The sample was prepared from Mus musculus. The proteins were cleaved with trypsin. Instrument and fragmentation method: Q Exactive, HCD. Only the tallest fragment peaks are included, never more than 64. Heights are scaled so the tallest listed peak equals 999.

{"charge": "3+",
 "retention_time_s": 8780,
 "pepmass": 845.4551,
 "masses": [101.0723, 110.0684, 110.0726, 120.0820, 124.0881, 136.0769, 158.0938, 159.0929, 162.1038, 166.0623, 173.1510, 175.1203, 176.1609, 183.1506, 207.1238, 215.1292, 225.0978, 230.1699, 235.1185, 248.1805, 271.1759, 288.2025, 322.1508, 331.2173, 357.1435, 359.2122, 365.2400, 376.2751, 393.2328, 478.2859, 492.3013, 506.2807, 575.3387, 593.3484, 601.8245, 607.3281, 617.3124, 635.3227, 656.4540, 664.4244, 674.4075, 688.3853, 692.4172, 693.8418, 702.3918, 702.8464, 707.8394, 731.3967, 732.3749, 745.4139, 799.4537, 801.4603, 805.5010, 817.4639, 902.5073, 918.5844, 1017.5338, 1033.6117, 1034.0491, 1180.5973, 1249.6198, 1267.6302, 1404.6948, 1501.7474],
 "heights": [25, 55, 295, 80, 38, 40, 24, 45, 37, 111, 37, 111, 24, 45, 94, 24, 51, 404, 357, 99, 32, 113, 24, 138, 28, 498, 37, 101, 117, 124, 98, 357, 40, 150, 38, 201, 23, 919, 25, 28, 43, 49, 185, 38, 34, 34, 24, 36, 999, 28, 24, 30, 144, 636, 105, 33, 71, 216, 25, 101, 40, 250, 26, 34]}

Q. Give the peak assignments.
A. imm H at 110.0726, imm Y at 136.0769, y1-NH3 at 158.0938, imm W at 159.0929, y1 at 175.1203, cleaved tag at 230.1699, y2-NH3 at 271.1759, y2 at 288.2025, int PHS at 322.1508, a1 at 365.2400, b1 at 393.2328, b2 at 492.3013, b3-H2O at 575.3387, b3 at 593.3484, a4 at 664.4244, b4-H2O at 674.4075, b4 at 692.4172, y11-H2O^2 at 693.8418, y5 at 702.3918, y11^2 at 702.8464, y6 at 801.4603, b5 at 805.5010, y7 at 902.5073, b6 at 918.5844, y8 at 1017.5338, b7 at 1033.6117, y9 at 1180.5973, y10-H2O at 1249.6198, y10 at 1267.6302, y11 at 1404.6948, y12 at 1501.7474

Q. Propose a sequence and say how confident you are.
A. (tmt)-YVTVLLDPHSYDTVVWELR
Probability correct: 0.99
Alternative assignments: -

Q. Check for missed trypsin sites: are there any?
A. Missed sites: 0.